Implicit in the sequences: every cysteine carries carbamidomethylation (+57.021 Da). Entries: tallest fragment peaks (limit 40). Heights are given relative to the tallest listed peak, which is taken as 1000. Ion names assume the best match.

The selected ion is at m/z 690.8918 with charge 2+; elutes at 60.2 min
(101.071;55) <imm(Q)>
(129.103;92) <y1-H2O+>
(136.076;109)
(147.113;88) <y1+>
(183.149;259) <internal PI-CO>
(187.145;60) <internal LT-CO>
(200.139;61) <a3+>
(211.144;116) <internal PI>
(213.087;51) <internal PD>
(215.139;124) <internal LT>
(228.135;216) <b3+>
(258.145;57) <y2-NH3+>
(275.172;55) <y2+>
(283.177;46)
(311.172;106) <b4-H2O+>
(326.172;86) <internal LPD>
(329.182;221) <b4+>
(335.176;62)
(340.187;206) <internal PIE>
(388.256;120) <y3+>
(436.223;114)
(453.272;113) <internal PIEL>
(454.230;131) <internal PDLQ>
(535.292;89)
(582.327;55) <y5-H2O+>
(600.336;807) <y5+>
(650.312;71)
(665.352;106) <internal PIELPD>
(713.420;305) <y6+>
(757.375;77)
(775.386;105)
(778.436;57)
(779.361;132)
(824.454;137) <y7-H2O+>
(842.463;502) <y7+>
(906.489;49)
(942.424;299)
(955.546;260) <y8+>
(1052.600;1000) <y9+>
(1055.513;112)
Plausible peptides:
  GGLTPIELPDLQK (prob. 99%)
Modifications: none | Theoretical neutral mass: 1379.7660 Da | Explained intensity: 80% | Cleavages seen: 9 of 12 | Stretches of unproven order: G1-L3, P9-D10
Likely interfering peptide: LDKESTTIQIYEDVTGMK (3+), giving y3+ 335.176, y4+ 436.223, y5+ 535.292, b7+ 775.386, y7+ 779.361, y8+ 942.424, y9+ 1055.513

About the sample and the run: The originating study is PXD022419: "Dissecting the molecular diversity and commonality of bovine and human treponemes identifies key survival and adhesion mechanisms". Digestion was done with trypsin. Acquisition instrument: Q Exactive.